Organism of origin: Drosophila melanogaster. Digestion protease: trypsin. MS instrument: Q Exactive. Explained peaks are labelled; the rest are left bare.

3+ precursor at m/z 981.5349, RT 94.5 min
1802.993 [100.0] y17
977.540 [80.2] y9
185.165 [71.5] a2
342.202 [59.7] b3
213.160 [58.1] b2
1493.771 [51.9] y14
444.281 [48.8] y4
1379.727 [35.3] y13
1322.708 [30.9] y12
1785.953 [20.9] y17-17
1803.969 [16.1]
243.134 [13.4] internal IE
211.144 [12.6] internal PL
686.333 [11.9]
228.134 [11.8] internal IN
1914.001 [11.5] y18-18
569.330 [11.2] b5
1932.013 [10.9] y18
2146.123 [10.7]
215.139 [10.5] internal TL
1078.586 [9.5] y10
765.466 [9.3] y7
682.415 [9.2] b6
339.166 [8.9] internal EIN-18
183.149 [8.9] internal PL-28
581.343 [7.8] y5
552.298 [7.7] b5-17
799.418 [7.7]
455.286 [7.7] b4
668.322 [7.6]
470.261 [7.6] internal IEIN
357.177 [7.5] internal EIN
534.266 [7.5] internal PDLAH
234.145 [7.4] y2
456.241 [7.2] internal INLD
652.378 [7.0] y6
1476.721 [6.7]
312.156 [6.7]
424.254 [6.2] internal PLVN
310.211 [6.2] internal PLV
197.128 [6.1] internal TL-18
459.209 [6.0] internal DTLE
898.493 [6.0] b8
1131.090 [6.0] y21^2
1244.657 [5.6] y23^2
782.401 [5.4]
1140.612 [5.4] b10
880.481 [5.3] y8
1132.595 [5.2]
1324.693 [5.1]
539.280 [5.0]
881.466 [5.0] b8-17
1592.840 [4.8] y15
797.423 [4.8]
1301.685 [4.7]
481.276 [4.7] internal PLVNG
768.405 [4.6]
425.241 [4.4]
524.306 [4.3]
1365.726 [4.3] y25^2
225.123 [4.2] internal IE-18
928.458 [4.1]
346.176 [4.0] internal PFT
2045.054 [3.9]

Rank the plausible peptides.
{"VIEINLDTLEPLVNGPFTPDLAHPISK": "near certain"}

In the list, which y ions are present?
y2, y4, y5, y6, y7, y8, y9, y10, y12, y13, y14, y15, y17, y18, y21, y23 and y25.

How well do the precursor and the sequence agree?
The m/z calculates to 981.5340, so the error is +0.9 ppm.

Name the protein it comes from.
Aconitate hydratase, mitochondrial (mAcon2, Q8T4D6), residues 335 to 361.